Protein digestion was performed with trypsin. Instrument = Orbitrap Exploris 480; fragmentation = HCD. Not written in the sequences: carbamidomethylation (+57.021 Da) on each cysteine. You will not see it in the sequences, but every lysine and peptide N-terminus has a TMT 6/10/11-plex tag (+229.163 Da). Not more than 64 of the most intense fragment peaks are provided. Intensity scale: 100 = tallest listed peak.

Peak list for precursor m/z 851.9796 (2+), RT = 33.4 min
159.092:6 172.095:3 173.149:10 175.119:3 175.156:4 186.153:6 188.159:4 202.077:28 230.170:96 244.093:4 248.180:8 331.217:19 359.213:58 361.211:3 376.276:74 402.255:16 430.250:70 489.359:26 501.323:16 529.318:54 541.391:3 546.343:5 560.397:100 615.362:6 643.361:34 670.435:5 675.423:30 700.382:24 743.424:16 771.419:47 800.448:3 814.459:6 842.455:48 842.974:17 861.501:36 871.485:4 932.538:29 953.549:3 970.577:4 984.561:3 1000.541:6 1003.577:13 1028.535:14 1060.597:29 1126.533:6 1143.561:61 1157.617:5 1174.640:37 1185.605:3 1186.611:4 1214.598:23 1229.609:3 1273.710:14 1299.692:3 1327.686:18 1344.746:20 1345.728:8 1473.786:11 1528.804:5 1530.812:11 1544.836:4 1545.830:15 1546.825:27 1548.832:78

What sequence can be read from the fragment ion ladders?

The precursor ion at m/z 851.9796 carries charge 2+, so its neutral mass is 1701.945 Da.

y series, C-terminal residue first, counted from water plus a proton (19.018):
y1 376.276: +357.258 = K(+229.16)
y2 489.359: +113.083 = L/I
y3 560.397: +71.038 = A
y4 675.423: +115.026 = D
y5 861.501: +186.078 = W
y6 932.538: +71.037 = A
y7 1003.577: +71.039 = A
y8 1060.597: +57.020 = G
y9 1174.640: +114.043 = N
y10 1273.710: +99.070 = V
y11 1344.746: +71.036 = A
Going from the last y ion to the whole peptide (MH+): 358.21 = E with the terminal +229.16

b series, read from the N-terminus, beginning at a proton (1.007):
b1 359.213: +358.206 = E with the terminal +229.16
b2 430.250: +71.037 = A
b3 529.318: +99.068 = V
b4 643.361: +114.043 = N
b5 700.382: +57.021 = G
b6 771.419: +71.037 = A
b7 842.455: +71.036 = A
b8 1028.535: +186.080 = W
b9 1143.561: +115.026 = D
b10 1214.598: +71.037 = A
b11 1327.686: +113.088 = L/I
Last b ion to MH+ minus water: 357.26 = K(+229.16)

The match is the peptide EAVNGAAWDALK. Its calculated mass is 1701.946 Da. Caveat: nothing in these steps tells L from I.

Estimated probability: 99%
Fragment ions:
* 560.397 = y3
* 230.170 = intact tag
* 376.276 = y1
* 430.250 = b2
* 1143.561 = b9
* 359.213 = b1
* 529.318 = b3
* 842.455 = b7
* 771.419 = b6
* 1174.640 = y9
* 861.501 = y5
* 643.361 = b4
* 675.423 = y4
* 932.538 = y6
* 1060.597 = y8
* 489.359 = y2
* 700.382 = b5
* 1214.598 = b10
* 1344.746 = y11
* 331.217 = a1
* 1327.686 = b11
* 842.974 = p-H2O++
* 402.255 = a2
* 743.424 = a6
* 501.323 = a3
* 1028.535 = b8
* 1273.710 = y10
* 1003.577 = y7
* 159.092 = immonium W
* 1126.533 = b9-NH3
* 1000.541 = a8
* 814.459 = a7
* 615.362 = a4
* 1157.617 = y9-NH3
* 1186.611 = a10
* 1299.692 = a11